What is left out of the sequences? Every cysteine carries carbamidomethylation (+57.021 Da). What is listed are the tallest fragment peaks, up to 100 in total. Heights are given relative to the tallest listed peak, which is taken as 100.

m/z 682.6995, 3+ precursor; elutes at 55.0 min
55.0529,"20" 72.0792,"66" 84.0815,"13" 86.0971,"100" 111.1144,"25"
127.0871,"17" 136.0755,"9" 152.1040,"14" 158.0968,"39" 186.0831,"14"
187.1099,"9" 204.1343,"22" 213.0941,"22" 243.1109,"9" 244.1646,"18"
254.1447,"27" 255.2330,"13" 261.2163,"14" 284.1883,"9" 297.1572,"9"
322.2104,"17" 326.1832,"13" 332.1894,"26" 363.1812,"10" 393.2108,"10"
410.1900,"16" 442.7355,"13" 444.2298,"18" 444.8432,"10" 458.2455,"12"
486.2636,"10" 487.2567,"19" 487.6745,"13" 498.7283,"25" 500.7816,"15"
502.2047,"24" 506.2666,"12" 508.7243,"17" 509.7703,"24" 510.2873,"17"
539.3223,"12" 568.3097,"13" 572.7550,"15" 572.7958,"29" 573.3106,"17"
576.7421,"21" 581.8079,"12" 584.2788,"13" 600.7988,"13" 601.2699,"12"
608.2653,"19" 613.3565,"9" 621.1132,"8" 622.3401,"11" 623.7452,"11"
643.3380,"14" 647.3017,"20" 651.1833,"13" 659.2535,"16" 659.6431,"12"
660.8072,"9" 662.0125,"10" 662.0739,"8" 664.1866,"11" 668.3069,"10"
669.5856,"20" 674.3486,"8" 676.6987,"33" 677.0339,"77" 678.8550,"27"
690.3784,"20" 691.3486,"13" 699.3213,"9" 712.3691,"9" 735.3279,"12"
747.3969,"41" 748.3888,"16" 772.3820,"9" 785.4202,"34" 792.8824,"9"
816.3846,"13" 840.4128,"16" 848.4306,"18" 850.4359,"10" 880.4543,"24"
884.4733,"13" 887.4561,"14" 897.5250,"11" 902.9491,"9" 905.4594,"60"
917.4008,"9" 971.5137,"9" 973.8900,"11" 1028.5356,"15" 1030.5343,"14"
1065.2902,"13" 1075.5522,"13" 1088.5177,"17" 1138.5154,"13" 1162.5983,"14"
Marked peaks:
204.13 y2+
332.19 y4+
690.38 y8+
747.40 y9+
848.43 y10+
905.46 y11+
509.77 y12++
1075.55 y13+
1162.60 y14+
581.81 y14++
486.26 b6+
785.42 b9+
393.21 b9++
884.47 b10+
442.74 b10++
971.51 b11+
1028.54 b12+
678.86 b16++
187.11 y2-NH3+
887.46 y11-H2O+
444.23 y11-H2O++
500.78 y12-H2O++
572.80 y14-H2O++
622.34 y15-H2O++
584.28 b7-NH3+
506.27 b12-NH3++
676.70 p-H2O+++
677.03 p-NH3+++
72.08 V immonium
84.08 K-NH3 immonium
86.10 L/I immonium
Proposed peptide: GSGGKVDALVSGIGTGGTVTGAGK, probability 0.90
Formula: C85H148N26O32; Precursor mass error: +0.7 ppm; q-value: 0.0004; Measured neutral mass: 2045.077 Da; Residues whose order the peaks leave open: G1-V6, D7-L9, G17-T20, G21-A22, G23-K24

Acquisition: Sample species: Morus alba. Conditions of this sample: material: suspension culture cells; extract: total protein, phenol extraction, tryptic digest. Digestion protease: trypsin. Mass spectrometer: 6550 iFunnel Q-TOF LC/MS. Fragmentation method: CID.